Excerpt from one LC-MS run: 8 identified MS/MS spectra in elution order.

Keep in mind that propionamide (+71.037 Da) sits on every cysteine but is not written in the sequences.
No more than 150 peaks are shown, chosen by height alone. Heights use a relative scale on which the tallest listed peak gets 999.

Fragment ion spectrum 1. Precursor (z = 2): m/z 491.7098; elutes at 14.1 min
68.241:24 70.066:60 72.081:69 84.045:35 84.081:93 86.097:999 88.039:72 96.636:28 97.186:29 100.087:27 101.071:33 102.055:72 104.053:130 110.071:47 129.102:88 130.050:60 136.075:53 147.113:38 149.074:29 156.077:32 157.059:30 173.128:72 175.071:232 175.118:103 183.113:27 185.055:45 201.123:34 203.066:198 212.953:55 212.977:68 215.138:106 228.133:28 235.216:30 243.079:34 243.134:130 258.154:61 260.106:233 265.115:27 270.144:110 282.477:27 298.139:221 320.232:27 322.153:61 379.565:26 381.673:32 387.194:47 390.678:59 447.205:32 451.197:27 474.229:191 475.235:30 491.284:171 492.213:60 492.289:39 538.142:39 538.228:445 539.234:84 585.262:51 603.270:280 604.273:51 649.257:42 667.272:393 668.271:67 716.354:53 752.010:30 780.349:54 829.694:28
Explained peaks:
y1	175.12
y2	322.15
y3	451.20
y4	538.23
y5	667.27
y6	780.35
y6^2	390.68
b2	203.07
y2-64	258.15
y4-64	474.23
y5-64	603.27
y5-18	649.26
y6-64	716.35
y6-18^2	381.67
b2-18	185.06
b3-18	298.14
a1	88.04
a2	175.07
internal SL-28	173.13
internal SL-18	183.11
internal SL	201.12
internal LE-28	215.14
internal LE	243.13
E-18 immonium	84.05
L/I immonium	86.10
E immonium	102.06
M immonium	104.05
y4-64 M+1	475.24
y4 M+1	539.23
y5-64 M+1	604.27
y5 M+1	668.27
Best hit: DSLESEM(+15.99)R (99%)
Bond coverage: 6 of 7 | Source protein: DnaJ heat shock protein family (Hsp40) member C13 (DNAJC13, A0AAA9SZH0) | Residues: 845-852 | Organism: Bos taurus

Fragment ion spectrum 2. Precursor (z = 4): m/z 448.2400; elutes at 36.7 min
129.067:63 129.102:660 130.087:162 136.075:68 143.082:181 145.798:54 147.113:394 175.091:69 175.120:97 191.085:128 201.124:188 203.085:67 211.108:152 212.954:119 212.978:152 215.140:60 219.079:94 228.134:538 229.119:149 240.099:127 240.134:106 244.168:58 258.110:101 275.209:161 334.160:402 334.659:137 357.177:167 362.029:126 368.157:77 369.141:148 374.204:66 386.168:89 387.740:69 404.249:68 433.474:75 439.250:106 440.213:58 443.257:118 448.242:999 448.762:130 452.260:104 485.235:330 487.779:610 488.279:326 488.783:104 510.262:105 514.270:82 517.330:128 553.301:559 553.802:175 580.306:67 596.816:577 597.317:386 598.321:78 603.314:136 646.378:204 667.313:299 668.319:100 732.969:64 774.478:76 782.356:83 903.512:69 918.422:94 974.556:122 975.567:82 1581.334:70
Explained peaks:
y1	147.11
y2	275.21
y3	404.25
y4	517.33
y5	646.38
y6	774.48
y6^2	387.74
y7	903.51
y7^2	452.26
y8	974.56
y8^2	487.78
y9^2	553.30
y10^2	596.82
b2	228.13
b3	357.18
b4	485.24
y1-18	129.10
y1-17	130.09
y7-18^2	443.26
b2-17	211.11
b5-18	580.31
precursor^4	448.24
precursor^3	597.32
internal MA-28	175.09
internal SM-28	191.09
internal LS	201.12
internal MA	203.09
internal SM	219.08
internal QE-18	240.10
internal QE	258.11
internal QEQ-18	368.16
internal QEQ	386.17
y8^2 M+1	488.28
y8^2 M+2	488.78
y9^2 M+1	553.80
y8 M+1	975.57
Best hit: VQEQLSMAEKELEKK (99%)
Bond coverage: 13 of 14 | Source protein: Leucine zipper transcription factor-like protein 1 (LZTFL1, Q3ZBL4) | Residues: 250-264 | Organism: Bos taurus

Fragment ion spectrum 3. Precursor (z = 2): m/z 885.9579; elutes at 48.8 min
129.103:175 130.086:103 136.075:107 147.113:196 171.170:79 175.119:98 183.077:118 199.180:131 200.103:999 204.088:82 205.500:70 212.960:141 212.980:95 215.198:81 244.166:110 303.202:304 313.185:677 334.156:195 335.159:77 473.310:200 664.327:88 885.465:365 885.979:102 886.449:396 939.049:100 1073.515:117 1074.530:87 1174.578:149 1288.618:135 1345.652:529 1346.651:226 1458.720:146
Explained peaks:
y1	147.11
y3	303.20
y5	473.31
y10	1073.52
y12	1288.62
y13	1345.65
y14	1458.72
b2	200.10
b3	313.19
y1-18	129.10
y1-17	130.09
y13-18^2	664.33
b2-17	183.08
y13 M+1	1346.65
Best hit: AQIIGSQNENGWAVGVK (90%)
Bond coverage: 8 of 16 | Source protein: Threonine synthase like 1 (THNSL1, A0AAA9T2U9) | Residues: 418-434 | Organism: Bos taurus

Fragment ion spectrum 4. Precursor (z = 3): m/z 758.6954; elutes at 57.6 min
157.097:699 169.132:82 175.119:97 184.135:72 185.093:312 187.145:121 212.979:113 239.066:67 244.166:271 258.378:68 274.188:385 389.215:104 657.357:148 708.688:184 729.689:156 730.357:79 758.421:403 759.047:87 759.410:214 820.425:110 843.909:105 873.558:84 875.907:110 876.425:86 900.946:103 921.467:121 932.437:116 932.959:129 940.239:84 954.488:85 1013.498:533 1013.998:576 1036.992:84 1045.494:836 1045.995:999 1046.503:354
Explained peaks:
y1	175.12
y2	274.19
y3	389.22
y15^2	875.91
y16^2	932.44
y18^2	1045.49
y19^3	729.69
b2	185.09
y15-64^2	843.91
y18-64^2	1013.50
y18-17^2	1036.99
a2	157.10
y18-64^2 M+1	1014.00
y18^2 M+1	1046.00
y18^2 M+2	1046.50
Best hit: SPPELGERPDELGFVM(+15.99)DDVR (90%)
Bond coverage: 7 of 19 | Source protein: Plexin-A1 (PLXNA1, E1BFR4) | Residues: 1148-1167 | Organism: Bos taurus

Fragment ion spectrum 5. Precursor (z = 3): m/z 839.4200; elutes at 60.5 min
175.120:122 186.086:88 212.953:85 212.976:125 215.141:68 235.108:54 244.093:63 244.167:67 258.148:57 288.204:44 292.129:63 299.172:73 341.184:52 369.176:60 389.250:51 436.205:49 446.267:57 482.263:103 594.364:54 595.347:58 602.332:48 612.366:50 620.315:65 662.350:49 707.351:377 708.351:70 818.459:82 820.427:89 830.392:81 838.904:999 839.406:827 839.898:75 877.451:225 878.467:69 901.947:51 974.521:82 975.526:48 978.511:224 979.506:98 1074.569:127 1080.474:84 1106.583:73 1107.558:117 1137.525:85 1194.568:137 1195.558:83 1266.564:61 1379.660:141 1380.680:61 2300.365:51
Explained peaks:
y1	175.12
y2	288.20
y3	389.25
y4	446.27
y5	620.32
y6	707.35
y7	820.43
y8	877.45
y9	978.51
y10	1107.56
y11	1194.57
y13	1379.66
b6	612.37
b9	974.52
b4-17	369.18
b5-17	482.26
b6-18	594.36
b6-17	595.35
internal GQ	186.09
internal AY	235.11
internal YQ	292.13
y6 M+1	708.35
b9 M+1	975.53
Best hit: QTGVLLYQAYGQSETGISCGTLR (99%)
Bond coverage: 14 of 22 | Source protein: Acyl-coenzyme A synthetase ACSM1, mitochondrial (ACSM1, Q9BEA2) | Residues: 358-380 | Organism: Bos taurus

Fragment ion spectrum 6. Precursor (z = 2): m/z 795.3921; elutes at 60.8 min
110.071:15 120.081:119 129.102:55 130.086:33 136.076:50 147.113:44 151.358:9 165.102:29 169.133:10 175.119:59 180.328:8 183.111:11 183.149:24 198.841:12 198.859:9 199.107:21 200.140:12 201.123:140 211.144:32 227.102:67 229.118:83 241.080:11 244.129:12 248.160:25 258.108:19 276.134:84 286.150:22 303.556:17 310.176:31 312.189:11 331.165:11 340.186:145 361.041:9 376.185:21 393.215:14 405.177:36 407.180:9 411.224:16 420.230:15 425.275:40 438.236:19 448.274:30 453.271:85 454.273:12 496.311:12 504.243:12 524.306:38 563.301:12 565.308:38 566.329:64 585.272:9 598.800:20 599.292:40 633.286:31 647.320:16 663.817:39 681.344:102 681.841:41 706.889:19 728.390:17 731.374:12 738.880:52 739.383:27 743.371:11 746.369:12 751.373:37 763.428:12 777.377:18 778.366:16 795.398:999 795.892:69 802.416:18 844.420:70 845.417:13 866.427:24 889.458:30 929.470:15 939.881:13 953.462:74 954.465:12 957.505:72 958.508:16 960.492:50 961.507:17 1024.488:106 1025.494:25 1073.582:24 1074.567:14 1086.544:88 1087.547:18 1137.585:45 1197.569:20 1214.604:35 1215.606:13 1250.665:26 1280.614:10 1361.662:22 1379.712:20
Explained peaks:
y1	147.11
y2	310.18
y3	438.24
y4	566.33
y6	844.42
y7	957.51
y8	1086.54
y9	1214.60
y10	1361.66
b2	229.12
b3	376.19
b4	504.24
b5	633.29
b6	746.37
b10	1280.61
y1-18	129.10
y1-17	130.09
y9-17	1197.57
y9-18^2	598.80
y9-17^2	599.29
a2	201.12
precursor^2	795.40
internal FQE	405.18
F immonium	120.08
Y immonium	136.08
y6 M+1	845.42
y7 M+1	958.51
y8 M+1	1087.55
y9 M+1	1215.61
Best hit: DIFQEIYDKQYK (99%)
Bond coverage: 9 of 11 | Source protein: Isocitrate dehydrogenase [NADP] cytoplasmic (IDH1, Q9XSG3) | Residues: 225-236 | Organism: Bos taurus
Another precursor seems to contribute: IPELLASGM(+15.99)VDSLTK, 2+, precursor 795.43. Ions: b2 211.14, y2 248.16, b3 340.19, y4 448.27, b4 453.27, y5 563.30, y8 866.43, y9 953.46, y11 1137.59, y12 1250.67, y13 1379.71

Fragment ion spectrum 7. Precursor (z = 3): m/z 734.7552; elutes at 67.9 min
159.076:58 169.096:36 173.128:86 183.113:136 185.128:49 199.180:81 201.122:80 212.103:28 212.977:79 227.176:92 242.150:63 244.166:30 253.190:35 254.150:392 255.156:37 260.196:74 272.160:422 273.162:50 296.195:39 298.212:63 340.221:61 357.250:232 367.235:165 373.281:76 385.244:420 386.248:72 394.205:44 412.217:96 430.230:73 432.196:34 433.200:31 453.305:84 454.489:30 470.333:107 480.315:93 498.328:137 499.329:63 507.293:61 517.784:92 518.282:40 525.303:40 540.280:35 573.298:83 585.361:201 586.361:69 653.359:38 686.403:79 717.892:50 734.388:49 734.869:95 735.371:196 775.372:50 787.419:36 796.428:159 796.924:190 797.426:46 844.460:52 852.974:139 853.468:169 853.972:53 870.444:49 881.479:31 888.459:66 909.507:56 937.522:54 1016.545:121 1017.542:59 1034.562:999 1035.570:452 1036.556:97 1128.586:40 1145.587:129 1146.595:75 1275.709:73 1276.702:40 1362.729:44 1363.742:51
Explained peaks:
y2	260.20
y3	373.28
y5	585.36
y6	686.40
y9	937.52
y10	1034.56
y10^2	517.78
y12	1275.71
y13	1362.73
y16^2	796.43
y17^2	852.97
y18^2	909.51
b2	201.12
b3	272.16
b4	385.24
b5	498.33
y10-18	1016.55
y11-17	1145.59
y11-17^2	573.30
y16-18^2	787.42
y17-17^2	844.46
y21-17^2	1036.56
b2-18	183.11
b3-18	254.15
b4-18	367.24
b5-18	480.32
a2	173.13
a3	244.17
a4	357.25
a5	470.33
internal SA	159.08
internal AL	185.13
internal LI-28	199.18
internal PGG	212.10
internal LI	227.18
internal LQ	242.15
internal ALI	298.21
b3-18 M+1	255.16
b3 M+1	273.16
b4 M+1	386.25
b5 M+1	499.33
y10^2 M+1	518.28
y5 M+1	586.36
y16^2 M+1	796.92
y16^2 M+2	797.43
y10-18 M+1	1017.54
y10 M+1	1035.57
y11-17 M+1	1146.60
y12 M+1	1276.70
y13 M+1	1363.74
Best hit: LSALILGTASLQPGGHTPDILK (99%)
Bond coverage: 13 of 21 | Source protein: Solute carrier family 34 member 3 (SLC34A3, G3MXY5) | Residues: 219-240 | Organism: Bos taurus

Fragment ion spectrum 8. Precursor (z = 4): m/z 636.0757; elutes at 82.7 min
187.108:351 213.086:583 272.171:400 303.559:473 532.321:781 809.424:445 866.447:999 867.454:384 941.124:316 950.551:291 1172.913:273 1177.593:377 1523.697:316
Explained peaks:
y2	272.17
y4	532.32
y7	809.42
y8	866.45
y11	1177.59
b2	187.11
internal PD	213.09
y8 M+1	867.45
Best hit: SVFAMPETAIGLFPDVGGGYFLPR (90%)
Bond coverage: 6 of 23 | Source protein: 3-hydroxyisobutyryl-CoA hydrolase, mitochondrial (HIBCH, Q2HJ73) | Residues: 163-186 | Organism: Bos taurus

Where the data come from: The material is from Bos taurus. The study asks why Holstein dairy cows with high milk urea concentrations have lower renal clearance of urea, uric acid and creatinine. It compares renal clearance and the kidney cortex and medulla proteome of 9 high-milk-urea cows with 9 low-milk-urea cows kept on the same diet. Experimental condition: strain: German Holstein; material: kidney cortex and medulla; medium: total mixed ration, 15% crude protein. Digested with trypsin. Spectrometer: Q Exactive HF.